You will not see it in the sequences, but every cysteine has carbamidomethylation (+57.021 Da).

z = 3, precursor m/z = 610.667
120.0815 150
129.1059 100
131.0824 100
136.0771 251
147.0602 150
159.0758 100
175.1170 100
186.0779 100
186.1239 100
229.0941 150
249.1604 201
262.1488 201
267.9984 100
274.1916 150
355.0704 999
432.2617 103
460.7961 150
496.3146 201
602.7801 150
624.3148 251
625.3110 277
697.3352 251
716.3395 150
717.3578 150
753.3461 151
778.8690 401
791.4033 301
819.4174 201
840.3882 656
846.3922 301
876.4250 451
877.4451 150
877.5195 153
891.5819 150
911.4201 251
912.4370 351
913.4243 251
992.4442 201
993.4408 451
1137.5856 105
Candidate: QKHSIVLIASENFTSR
P(correct): 90%
Modified residues: none
Molecular formula: C80H132N24O25
Calculated monoisotopic mass: 1828.9795 Da
Matched intensity: 20%
Backbone bonds with an ion: 7 of 15
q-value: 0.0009
Stretches of unproven order: Q1-V6, N12-T14
Peaks accounted for:
120.0815 150 F immonium
129.1059 100 unknown
131.0824 100 unknown
136.0771 251 unknown
147.0602 150 unknown
159.0758 100 unknown
175.1170 100 y(1)
186.0779 100 unknown
186.1239 100 unknown
229.0941 150 unknown
249.1604 201 unknown
262.1488 201 y(2)
267.9984 100 unknown
274.1916 150 unknown
355.0704 999 unknown
432.2617 103 unknown
460.7961 150 unknown
496.3146 201 unknown
602.7801 150 unknown
624.3148 251 y(5)
625.3110 277 unknown
697.3352 251 unknown
716.3395 150 unknown
717.3578 150 unknown
753.3461 151 y(6)
778.8690 401 unknown
791.4033 301 unknown
819.4174 201 unknown
840.3882 656 y(7)
846.3922 301 unknown
876.4250 451 unknown
877.4451 150 unknown
877.5195 153 unknown
891.5819 150 unknown
911.4201 251 y(8)
912.4370 351 unknown
913.4243 251 unknown
992.4442 201 unknown
993.4408 451 unknown
1137.5856 105 y(10)

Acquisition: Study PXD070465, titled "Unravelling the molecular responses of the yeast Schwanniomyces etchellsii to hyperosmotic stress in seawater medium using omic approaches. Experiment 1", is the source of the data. Recorded for this sample: organism: Schwanniomyces etchellsii; strain: CECT 11406; material: yeast cells. Digestion of the proteins employed trypsin. Spectra from TripleTOF 6600+.